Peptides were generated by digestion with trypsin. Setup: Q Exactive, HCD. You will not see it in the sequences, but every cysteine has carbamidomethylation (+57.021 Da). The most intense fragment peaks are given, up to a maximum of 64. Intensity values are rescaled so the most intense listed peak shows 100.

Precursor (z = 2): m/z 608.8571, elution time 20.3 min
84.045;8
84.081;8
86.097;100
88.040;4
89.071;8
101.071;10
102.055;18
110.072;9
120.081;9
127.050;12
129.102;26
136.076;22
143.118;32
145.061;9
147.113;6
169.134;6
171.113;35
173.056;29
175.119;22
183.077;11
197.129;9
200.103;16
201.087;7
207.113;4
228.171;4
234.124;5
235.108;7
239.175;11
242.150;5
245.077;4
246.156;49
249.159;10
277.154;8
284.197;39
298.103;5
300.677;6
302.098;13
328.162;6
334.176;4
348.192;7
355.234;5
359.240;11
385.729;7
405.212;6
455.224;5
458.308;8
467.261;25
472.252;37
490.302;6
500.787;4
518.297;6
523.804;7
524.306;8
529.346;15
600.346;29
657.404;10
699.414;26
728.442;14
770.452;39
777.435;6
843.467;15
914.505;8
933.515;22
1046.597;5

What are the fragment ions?
mz,ion
175.12,y1+ +R
246.16,y2+ +A
472.25,y4+ +PE
600.35,y5+ +K
300.68,y5++
699.41,y6+ +V
770.45,y7+ +A
385.73,y7++
933.52,y8+ +Y
467.26,y8++
1046.60,y9+ +L
523.80,y9++
171.11,b2+ +GL
284.20,b3+ +L
518.30,b5+ +YA
455.22,y4-NH3+
143.12,a2+
490.30,a5+
183.08,EA-H2O internal
201.09,EA internal
207.11,YA-CO internal
228.17,VK internal
235.11,YA internal
249.16,LY-CO internal
277.15,LY internal
334.18,YAV internal
348.19,LYA internal
84.05,imm. E-H2O
84.08,imm. K-NH3
86.10,imm. L/I
102.06,imm. E
136.08,imm. Y
524.31,y9++ 13C

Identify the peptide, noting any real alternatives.
GLLYAVKPEAR
How sure: very high, 99%
Close rivals: nothing close
Probably mixed in: GDEADAQAVLAR [z=2] - b2+ 173.06, b3+ 302.10, y3+ 359.24, y4+ 458.31, y5+ 529.35, y6+ 657.40, y7+ 728.44, y8+ 843.47, y9+ 914.51